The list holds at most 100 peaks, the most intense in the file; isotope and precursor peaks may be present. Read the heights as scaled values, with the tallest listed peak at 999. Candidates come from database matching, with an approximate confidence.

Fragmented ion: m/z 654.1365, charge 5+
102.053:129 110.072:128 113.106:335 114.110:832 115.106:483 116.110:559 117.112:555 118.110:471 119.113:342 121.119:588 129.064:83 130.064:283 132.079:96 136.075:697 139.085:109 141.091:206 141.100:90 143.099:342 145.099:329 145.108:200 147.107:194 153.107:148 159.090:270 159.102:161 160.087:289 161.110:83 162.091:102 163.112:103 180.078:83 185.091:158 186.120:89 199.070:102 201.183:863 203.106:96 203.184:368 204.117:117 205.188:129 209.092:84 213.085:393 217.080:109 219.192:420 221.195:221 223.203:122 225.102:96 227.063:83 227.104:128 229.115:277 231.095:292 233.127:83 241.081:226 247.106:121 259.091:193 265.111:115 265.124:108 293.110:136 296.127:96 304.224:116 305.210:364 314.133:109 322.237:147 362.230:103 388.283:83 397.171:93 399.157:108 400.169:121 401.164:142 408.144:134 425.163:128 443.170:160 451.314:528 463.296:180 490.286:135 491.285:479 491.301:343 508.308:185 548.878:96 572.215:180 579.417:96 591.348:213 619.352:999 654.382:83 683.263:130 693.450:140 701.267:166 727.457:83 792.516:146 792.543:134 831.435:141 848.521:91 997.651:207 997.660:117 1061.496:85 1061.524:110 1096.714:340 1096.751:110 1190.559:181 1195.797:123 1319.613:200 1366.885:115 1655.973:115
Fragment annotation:
- reporter, 113.106
- reporter, 114.110
- reporter, 115.106
- reporter, 116.110
- reporter, 117.112
- reporter, 118.110
- reporter, 119.113
- reporter, 121.119
- imm(Y), 136.075
- imm(W), 159.090
- int PDT-H2O, 296.127
- int PDT, 314.133
- int YED, 408.144
- y1, 451.314
- a1, 463.296
- b1, 491.285
- y4++, 548.878
- a2, 591.348
- b2, 619.352
- int PDTEEE, 701.267
- y8++, 727.457
- b4, 831.435
- y3, 997.660
- b6, 1061.524
- y4, 1096.714
- b7, 1190.559
- y5, 1195.797
- b8, 1319.613
- y7, 1366.885
- y10, 1655.973
Potential peptides:
1. [iTRAQ8plex]-WQPDTEEEYEDSSGNVVNK[iTRAQ8plex]K[iTRAQ8plex], 99%
Modifications: an iTRAQ 8-plex tag on the N-terminus, an iTRAQ 8-plex tag on K19 and an iTRAQ 8-plex tag on K20
Precursor error: -1.4 ppm
Bond coverage: 13 of 19
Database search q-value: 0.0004

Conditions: The origin of the sample is Mus musculus. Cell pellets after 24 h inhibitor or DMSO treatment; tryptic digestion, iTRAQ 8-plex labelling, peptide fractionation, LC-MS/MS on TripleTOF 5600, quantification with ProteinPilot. Recorded for this sample: material: cultured fibroblast cells; time: 24 h treatment; medium: DMEM with 10% fetal bovine serum; mixed in run: normal NIH-3T3 and Ras-transformed NIH-3T3 cells treated with vehicle (DMSO), geldanamycin, PU-H71 or pochoxime A. Protease: trypsin. MS used: TripleTOF 5600.